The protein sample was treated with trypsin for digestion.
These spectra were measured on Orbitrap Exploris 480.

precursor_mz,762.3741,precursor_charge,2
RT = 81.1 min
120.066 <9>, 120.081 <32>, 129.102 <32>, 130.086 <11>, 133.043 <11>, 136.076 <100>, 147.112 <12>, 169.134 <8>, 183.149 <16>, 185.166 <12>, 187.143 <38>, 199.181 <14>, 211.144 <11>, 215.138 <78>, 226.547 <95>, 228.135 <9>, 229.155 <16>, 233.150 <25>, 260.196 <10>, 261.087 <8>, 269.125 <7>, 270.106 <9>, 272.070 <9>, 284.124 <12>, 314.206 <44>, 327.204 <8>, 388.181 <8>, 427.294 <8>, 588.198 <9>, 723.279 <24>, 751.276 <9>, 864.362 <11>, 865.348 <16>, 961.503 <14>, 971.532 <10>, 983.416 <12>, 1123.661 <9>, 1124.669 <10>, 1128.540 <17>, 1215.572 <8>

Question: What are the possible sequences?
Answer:
- TLVINPGESC(cam)GYLT (prob. 99%)

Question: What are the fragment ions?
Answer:
120.07 → y1
133.04 → C(cam) immonium
136.08 → Y immonium
187.14 → a2
215.14 → b2
228.14 → IN internal
233.15 → y2
269.13 → NPG internal
284.12 → PGE internal
314.21 → b3
327.20 → VIN internal
427.29 → b4
983.42 → y9
1128.54 → b11

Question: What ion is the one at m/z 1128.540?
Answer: Assignment for m/z 1128.540: b11, i.e. the first 11 residues (TLVINPGESCG), charge 1+.

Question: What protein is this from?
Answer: Phosphoesterase (CBS1_10060, A0ABX5QUK5), residues 131 to 144.